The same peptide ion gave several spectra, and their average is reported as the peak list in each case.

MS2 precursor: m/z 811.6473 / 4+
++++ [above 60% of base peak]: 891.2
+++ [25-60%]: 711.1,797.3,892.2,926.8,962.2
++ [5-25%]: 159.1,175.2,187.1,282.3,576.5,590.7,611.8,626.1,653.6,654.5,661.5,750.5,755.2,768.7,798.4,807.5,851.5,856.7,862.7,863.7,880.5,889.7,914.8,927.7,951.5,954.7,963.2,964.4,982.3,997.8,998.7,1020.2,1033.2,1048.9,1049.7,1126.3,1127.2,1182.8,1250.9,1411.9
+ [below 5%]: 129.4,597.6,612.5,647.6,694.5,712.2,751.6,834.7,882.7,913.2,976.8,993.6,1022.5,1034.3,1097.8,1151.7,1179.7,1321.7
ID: VSLWQEHLGEAAAAGMGN(deam)DLFRPSSLAC(cam)VR
Confidence: 0.99
Modifications: deamidation on N18 and carbamidomethylation on C28 | Formula: C140H219N41O44S2 | Calculated monoisotopic mass: 3242.5601 Da | Cleavages seen: 15 of 29 | Residues the ladder does not order: V1-S2, L3-H7, G17-N18, L20-R22, P23-V29
Explained peaks: y(1) at 175.2 | b(2) at 187.1 | b(3)-18 at 282.3 | b(11)^2+ at 626.1 | y(11)^2+ at 653.6 | b(12)^2+ at 661.5 | y(12)^2+ at 711.1 | y(14)^2+ at 797.3 | y(15)^2+ at 862.7 | b(7) at 880.5 | y(8) at 889.7 | y(16)^2+ at 891.2 | y(17)^2+ at 926.8 | y(18)^2+ at 962.2 | b(8) at 993.6 | y(19)^2+ at 997.8 | y(28)^3+ at 1020.2 | y(20)^2+ at 1033.2 | y(21)^2+ at 1097.8 | y(22)^2+ at 1126.3 | b(10) at 1179.7 | y(23)^2+ at 1182.8 | b(12) at 1321.7

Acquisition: Organism(s): Zea mays. Fragmentation type: HCD. Fragment masses are of low resolution, good to about 0.5 m/z.